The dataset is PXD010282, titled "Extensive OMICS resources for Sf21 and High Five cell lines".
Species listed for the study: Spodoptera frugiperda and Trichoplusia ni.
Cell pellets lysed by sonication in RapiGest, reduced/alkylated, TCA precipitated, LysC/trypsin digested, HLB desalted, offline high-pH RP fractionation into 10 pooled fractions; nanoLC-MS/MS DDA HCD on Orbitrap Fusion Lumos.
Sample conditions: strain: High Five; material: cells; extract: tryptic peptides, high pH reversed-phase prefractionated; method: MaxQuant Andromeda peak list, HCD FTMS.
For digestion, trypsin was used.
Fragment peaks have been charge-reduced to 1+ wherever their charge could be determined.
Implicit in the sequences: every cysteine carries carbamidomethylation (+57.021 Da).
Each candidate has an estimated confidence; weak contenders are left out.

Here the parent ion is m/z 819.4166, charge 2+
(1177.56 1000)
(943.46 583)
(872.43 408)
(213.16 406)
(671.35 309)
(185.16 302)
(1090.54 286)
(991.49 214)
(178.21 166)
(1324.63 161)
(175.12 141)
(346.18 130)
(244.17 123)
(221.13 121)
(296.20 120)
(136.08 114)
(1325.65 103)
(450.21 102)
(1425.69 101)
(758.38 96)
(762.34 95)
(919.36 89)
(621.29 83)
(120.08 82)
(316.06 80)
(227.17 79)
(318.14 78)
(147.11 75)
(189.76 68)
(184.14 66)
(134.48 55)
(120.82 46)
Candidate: VLTFSFANSPIDNGR
Probability correct: 99%
Elemental formula: C73H112N20O23; Error: -1.4 ppm; Intensity explained: 70%
Assignments:
y1 +R: 175.12
y3 +NG: 346.18
y6 +PID: 671.35
y7 +S: 758.38
y8 +N: 872.43
y9 +A: 943.46
y10 +F: 1090.54
y11 +S: 1177.56
y12 +F: 1324.63
y13 +T: 1425.69
b2 +VL: 213.16
b3-H2O: 296.20
a2: 185.16
F immonium: 120.08